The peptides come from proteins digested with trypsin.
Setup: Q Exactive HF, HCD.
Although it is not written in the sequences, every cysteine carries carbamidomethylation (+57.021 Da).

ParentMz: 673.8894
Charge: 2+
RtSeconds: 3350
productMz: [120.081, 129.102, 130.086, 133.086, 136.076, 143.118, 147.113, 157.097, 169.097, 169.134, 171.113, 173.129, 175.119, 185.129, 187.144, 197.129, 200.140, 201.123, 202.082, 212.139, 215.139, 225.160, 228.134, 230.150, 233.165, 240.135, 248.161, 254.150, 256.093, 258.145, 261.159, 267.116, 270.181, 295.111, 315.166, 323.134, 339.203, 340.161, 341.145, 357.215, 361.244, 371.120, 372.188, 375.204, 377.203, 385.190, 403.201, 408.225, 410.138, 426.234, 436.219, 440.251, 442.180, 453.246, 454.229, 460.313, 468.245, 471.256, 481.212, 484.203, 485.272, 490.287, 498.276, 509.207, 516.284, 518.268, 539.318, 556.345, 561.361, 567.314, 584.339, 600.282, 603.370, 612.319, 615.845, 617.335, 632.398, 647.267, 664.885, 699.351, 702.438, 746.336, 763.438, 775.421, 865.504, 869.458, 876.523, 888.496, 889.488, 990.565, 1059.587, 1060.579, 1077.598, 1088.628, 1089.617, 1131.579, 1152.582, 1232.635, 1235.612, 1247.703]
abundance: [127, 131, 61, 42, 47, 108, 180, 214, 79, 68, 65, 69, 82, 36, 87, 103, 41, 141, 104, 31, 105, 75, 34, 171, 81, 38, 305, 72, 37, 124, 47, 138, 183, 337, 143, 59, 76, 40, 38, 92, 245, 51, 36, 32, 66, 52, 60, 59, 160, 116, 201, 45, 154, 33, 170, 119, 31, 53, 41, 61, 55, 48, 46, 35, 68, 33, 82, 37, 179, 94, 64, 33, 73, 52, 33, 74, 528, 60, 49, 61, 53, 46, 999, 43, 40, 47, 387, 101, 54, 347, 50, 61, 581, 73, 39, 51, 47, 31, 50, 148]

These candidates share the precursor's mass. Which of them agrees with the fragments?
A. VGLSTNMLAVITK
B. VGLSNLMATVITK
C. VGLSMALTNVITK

B: VGLSNLMATVITK. Series b and y, matched ions: 10 for A, 16 for B and 10 for C.

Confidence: 0.99
Ion assignments: {"763.438": "y7", "1077.598": "y10", "632.398": "y6", "876.523": "y8", "990.565": "y9", "248.161": "y2", "361.244": "y3", "157.097": "b2", "270.181": "b3", "147.113": "y1", "561.361": "y5", "230.150": "y2-18", "454.229": "b5-17", "1247.703": "y12", "315.166": "int LSN", "201.123": "int LS", "129.102": "a2", "258.145": "int GLS", "460.313": "y4", "143.118": "int GL-28", "215.139": "int IT", "202.082": "int SN", "197.129": "int IT-18", "567.314": "b6-17", "357.215": "b4", "187.144": "int IT-28", "339.203": "b4-18", "173.129": "int LS-28", "171.113": "int GL", "584.339": "b6", "1060.579": "y10-17", "130.086": "y1-17", "403.201": "int MATV", "471.256": "b5", "1059.587": "y10-18", "664.885": "prec-18^2", "869.458": "b9-18", "200.140": "int NL-28", "240.135": "int GLS-18", "556.345": "a6", "372.188": "int GLSN", "228.134": "int NL", "453.246": "b5-18", "615.845": "y12-17^2"}